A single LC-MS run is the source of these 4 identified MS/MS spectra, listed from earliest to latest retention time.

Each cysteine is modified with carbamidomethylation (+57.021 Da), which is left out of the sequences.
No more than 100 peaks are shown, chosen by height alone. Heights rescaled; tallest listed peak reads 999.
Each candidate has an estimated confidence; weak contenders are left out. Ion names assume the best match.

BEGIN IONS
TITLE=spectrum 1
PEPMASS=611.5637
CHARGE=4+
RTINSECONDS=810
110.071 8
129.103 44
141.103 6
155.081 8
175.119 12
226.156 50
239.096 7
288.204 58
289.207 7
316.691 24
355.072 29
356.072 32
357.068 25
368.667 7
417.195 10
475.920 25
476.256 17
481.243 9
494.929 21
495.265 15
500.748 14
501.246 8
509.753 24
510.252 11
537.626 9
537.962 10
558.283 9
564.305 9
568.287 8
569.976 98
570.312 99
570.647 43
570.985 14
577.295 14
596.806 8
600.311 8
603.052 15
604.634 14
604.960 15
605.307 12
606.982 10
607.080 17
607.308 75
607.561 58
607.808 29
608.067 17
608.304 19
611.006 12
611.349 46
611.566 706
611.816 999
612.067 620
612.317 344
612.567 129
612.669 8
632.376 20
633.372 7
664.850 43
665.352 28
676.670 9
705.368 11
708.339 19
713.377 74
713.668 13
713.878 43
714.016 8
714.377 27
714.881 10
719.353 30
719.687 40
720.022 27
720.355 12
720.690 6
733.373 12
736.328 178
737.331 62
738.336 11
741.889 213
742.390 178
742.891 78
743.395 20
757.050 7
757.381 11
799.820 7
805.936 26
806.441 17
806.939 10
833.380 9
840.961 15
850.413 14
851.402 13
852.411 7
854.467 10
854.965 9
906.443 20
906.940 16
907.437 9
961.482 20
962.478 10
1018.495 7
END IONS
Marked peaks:
mz,ion
175.119,y1 +R
288.204,y2 +L
632.376,y5 +SKE
316.691,y5++
664.850,y11++
713.377,y12++ +P
475.920,y12+++
741.889,y13++ +G
494.929,y13+++
805.936,y14++ +K
537.626,y14+++
854.467,y15++ +P
569.976,y15+++
736.328,b6
368.667,b6++
833.380,b7 +P
417.195,b7++
961.482,b8 +K
481.243,b8++
1018.495,b9 +G
509.753,b9++
558.283,b10++ +P
906.443,b16++
604.634,b16+++
719.353,b19+++ +SKE
757.050,b20+++ +L
733.373,y13-NH3++
500.748,b9-H2O++
607.308,precursor-NH3++++
611.566,precursor++++
155.081,int(GP)
226.156,int(PK)
289.207,y2 iso1
476.256,y12+++ iso1
495.265,y13+++ iso1
501.246,b9-H2O++ iso1
510.252,b9++ iso1
537.962,y14+++ iso1
570.312,y15+++ iso1
570.647,y15+++ iso2
570.985,y15+++ iso3
607.561,precursor-NH3++++ iso1
607.808,precursor-NH3++++ iso2
611.816,precursor++++ iso1
612.067,precursor++++ iso2
612.317,precursor++++ iso3
665.352,y11++ iso1
713.878,y12++ iso1
714.377,y12++ iso2
714.881,y12++ iso3
719.687,b19+++ iso1
720.022,b19+++ iso2
720.355,b19+++ iso3
737.331,b6 iso1
738.336,b6 iso2
742.390,y13++ iso1
742.891,y13++ iso2
743.395,y13++ iso3
757.381,b20+++ iso1
806.441,y14++ iso1
806.939,y14++ iso2
854.965,y15++ iso1
906.940,b16++ iso1
907.437,b16++ iso2
962.478,b8 iso1
Putative IDs: {"SSRFEEPKGPPARQEDSKELR": "99%"}
Molecular formula: C103H167N33O36; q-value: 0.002

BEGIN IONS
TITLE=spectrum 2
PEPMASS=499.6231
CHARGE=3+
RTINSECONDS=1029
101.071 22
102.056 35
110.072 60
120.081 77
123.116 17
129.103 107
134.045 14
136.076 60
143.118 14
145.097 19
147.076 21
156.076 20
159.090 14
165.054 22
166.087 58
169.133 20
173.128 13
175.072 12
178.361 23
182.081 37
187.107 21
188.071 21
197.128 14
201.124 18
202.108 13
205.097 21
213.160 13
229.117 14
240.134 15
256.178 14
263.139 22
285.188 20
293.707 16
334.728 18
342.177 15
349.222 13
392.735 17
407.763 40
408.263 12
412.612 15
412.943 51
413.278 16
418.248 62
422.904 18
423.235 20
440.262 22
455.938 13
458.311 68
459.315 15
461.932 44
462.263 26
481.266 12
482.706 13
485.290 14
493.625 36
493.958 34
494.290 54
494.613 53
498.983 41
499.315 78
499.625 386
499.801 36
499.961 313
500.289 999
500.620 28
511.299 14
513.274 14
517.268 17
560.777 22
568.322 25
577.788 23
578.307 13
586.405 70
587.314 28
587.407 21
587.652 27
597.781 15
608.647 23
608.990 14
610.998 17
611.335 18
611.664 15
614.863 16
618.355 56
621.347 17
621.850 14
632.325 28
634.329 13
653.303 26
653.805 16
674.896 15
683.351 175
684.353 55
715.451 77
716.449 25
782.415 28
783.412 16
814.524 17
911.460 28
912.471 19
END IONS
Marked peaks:
mz,ion
458.311,y4
586.405,y5 +K
293.707,y5++
715.451,y6 +E
814.524,y7 +V
407.763,y7++
621.347,y12++
256.178,b2 +RV
440.262,b4 +PS
511.299,b5 +A
568.322,b6 +G
683.351,b7 +D
342.177,b7++
782.415,b8 +V
911.460,b9 +E
213.160,y2-H2O
349.222,y6-H2O++
120.081,b2-NH3++
423.235,b4-NH3
493.625,precursor-H2O+++
499.625,precursor+++
102.056,imm. E
408.263,y7++ iso1
459.315,y4 iso1
493.958,precursor-H2O+++ iso1
494.290,precursor-H2O+++ iso2
499.961,precursor+++ iso1
587.407,y5 iso1
621.850,y12++ iso1
684.353,b7 iso1
716.449,y6 iso1
783.412,b8 iso1
912.471,b9 iso1
Putative IDs: {"RVPSAGDVEKARVL": "99%"}
Molecular formula: C64H113N21O20; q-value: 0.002

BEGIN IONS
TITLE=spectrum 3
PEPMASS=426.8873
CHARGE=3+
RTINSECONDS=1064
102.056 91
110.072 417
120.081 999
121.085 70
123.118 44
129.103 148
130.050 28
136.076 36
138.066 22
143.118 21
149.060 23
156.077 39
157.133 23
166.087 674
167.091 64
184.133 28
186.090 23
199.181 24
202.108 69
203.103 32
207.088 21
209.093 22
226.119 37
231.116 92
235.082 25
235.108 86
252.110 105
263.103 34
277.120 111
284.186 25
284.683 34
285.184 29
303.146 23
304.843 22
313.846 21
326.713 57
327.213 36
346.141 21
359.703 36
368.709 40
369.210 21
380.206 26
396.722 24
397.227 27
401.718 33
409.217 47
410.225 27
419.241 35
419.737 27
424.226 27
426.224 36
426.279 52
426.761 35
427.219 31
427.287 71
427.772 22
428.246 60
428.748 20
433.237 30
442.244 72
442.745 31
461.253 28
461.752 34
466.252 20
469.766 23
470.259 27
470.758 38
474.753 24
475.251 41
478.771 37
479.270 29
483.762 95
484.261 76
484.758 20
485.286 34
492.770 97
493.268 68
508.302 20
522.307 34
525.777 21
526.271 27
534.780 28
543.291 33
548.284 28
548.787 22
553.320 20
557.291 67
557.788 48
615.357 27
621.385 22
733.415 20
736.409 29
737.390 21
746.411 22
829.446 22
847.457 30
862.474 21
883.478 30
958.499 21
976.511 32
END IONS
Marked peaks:
mz,ion
166.087,y1 +F
252.110,b2 +HN
380.206,b3 +K
508.302,b4 +K
621.385,b5 +I
736.409,b6 +D
368.709,b6++
883.478,b7 +F
442.244,b7++
492.770,b8++ +T
557.291,b9++ +E
277.120,y2-H2O
235.082,b2-NH3
359.703,b6-H2O++
433.237,b7-H2O++
483.762,b8-H2O++
548.284,b9-H2O++
235.108,int(DF-CO)
263.103,int(DF)
102.056,imm. E
110.072,imm. H
120.081,imm. F
121.085,imm. F iso1
167.091,y1 iso1
369.210,b6++ iso1
442.745,b7++ iso1
484.261,b8-H2O++ iso1
484.758,b8-H2O++ iso2
493.268,b8++ iso1
548.787,b9-H2O++ iso1
557.788,b9++ iso1
Putative IDs: {"HNKKIDFTEF": "99%"}
Molecular formula: C59H87N15O17; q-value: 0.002

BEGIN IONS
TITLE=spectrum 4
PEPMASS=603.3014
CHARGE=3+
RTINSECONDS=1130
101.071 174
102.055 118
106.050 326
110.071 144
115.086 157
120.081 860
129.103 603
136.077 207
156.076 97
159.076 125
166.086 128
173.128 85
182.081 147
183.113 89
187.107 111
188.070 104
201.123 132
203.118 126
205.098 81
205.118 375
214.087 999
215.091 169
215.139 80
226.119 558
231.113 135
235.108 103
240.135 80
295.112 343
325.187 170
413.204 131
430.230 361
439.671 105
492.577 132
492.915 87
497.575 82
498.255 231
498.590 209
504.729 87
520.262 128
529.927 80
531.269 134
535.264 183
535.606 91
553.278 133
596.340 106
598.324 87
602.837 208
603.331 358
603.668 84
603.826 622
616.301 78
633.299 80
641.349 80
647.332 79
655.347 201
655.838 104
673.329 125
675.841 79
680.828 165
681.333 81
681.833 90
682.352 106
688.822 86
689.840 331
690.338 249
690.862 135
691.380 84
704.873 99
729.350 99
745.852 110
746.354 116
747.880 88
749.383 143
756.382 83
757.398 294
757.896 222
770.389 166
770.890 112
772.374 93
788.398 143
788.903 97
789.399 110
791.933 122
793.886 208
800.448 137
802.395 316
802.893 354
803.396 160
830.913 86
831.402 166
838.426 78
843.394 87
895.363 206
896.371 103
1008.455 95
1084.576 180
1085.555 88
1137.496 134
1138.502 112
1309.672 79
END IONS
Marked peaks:
mz,ion
106.050,y1 +S
205.118,y2 +V
430.230,y4 +PQ
800.448,y7 +EKL
757.398,y14++
830.913,y15++ +M[Oxidation]
295.112,b2 +FM[Oxidation]
895.363,b8
1008.455,b9 +L
504.729,b9++
1137.496,b10 +E
633.299,b11++ +K
689.840,b12++ +L
802.395,b14++ +PQ
187.107,y2-H2O
413.204,y4-NH3
598.324,y11-H2O++
231.113,b2-CH4SO
439.671,b8-NH3++
680.828,b12-H2O++
729.350,b13-H2O++
793.886,b14-NH3++
325.187,int(PQV)
101.071,imm. Q
102.055,imm. E
120.081,imm. F
681.333,b12-H2O++ iso1
681.833,b12-H2O++ iso2
690.338,b12++ iso1
757.896,y14++ iso1
802.893,b14++ iso1
803.396,b14++ iso2
896.371,b8 iso1
1138.502,b10 iso1
Putative IDs: {"FM[Oxidation]GDKDGQLEKLPQVS": "99%"}
Molecular formula: C78H126N20O27S; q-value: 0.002

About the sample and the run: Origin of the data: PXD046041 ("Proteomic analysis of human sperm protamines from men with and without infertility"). The material is from Homo sapiens. Experimental condition: material: sperm; extract: acid-extracted protamines, gel bands of protamine 1 and 2. Proteins were cut into peptides with chymotrypsin. These spectra were measured on Orbitrap Fusion Lumos.